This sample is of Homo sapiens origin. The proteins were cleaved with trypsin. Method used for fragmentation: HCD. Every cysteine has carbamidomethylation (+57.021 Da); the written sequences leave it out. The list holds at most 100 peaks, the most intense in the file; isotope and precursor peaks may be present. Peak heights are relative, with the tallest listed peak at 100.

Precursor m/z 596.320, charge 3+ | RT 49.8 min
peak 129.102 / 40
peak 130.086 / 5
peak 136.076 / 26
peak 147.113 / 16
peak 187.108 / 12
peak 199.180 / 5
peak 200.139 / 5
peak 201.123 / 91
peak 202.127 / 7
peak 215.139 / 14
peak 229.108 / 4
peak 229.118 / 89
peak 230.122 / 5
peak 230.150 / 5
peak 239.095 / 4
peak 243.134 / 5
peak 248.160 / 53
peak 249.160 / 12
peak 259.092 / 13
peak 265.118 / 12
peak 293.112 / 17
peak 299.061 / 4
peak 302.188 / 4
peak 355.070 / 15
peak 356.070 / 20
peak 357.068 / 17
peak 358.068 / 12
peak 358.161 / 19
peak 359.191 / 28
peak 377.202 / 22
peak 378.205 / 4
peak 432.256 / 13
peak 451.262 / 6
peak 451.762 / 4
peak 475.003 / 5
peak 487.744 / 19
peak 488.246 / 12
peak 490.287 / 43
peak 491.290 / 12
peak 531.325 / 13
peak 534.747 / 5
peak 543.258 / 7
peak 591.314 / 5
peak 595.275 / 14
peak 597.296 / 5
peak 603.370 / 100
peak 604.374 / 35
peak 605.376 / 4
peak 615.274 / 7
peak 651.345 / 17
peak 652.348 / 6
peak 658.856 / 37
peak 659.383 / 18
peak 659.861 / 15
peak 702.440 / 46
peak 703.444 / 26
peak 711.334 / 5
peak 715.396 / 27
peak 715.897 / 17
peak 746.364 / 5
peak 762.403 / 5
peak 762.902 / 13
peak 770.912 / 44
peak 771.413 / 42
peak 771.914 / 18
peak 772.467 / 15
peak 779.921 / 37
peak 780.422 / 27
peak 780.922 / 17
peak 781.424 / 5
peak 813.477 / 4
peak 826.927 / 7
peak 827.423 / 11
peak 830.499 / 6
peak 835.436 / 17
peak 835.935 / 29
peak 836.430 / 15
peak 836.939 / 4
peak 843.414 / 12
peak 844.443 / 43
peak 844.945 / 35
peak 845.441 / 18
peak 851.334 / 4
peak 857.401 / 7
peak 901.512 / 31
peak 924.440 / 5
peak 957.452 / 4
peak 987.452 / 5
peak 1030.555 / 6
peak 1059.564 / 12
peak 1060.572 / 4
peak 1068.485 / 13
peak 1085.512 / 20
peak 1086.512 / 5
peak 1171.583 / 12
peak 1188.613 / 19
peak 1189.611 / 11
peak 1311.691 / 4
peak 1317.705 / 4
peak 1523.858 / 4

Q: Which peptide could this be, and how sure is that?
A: VEELKEDNQVLLETK, 0.99

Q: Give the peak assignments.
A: y1-18 129.102, y1-17 130.086, y1 147.113, a2 201.123, a2 isotope 202.127, internal EL-28 215.139, b2 229.118, b2 isotope 230.122, y2-18 230.150, internal EL 243.134, y2 248.160, internal EE 259.092, y5^2+ 302.188, b3 358.161, y3-18 359.191, y3 377.202, y3 isotope 378.205, y4 490.287, y4 isotope 491.290, b9-17^2+ 534.747, b9^2+ 543.258, y5 603.370, y5 isotope 604.374, y5 2nd isotope 605.376, y11^2+ 658.856, y6 702.440, y6 isotope 703.444, y12^2+ 715.396, y12^2+ isotope 715.897, y13-18^2+ 770.912, y13-18^2+ isotope 771.413, y13-18^2+ 2nd isotope 771.914, y13^2+ 779.921, y13^2+ isotope 780.422, y13^2+ 2nd isotope 780.922, y13^2+ 3rd isotope 781.424, y7-17 813.477, y7 830.499, y14-18^2+ 835.436, y14-17^2+ 835.935, y14-17^2+ isotope 836.430, y14-17^2+ 2nd isotope 836.939, b7 843.414, y14^2+ 844.443, y14^2+ isotope 844.945, y14^2+ 2nd isotope 845.441, b8 957.452, y9 1059.564, y9 isotope 1060.572, b9-17 1068.485, b9 1085.512, b9 isotope 1086.512, y10-17 1171.583, y10 1188.613, y10 isotope 1189.611

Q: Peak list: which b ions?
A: b2, b3, b7, b8 and b9.

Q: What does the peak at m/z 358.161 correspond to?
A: For m/z 358.161, the assignment is b3: the first 3 residues (VEE), charge 1+.

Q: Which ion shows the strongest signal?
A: m/z 603.370: y5, the last 5 residues (LLETK), charge 1+.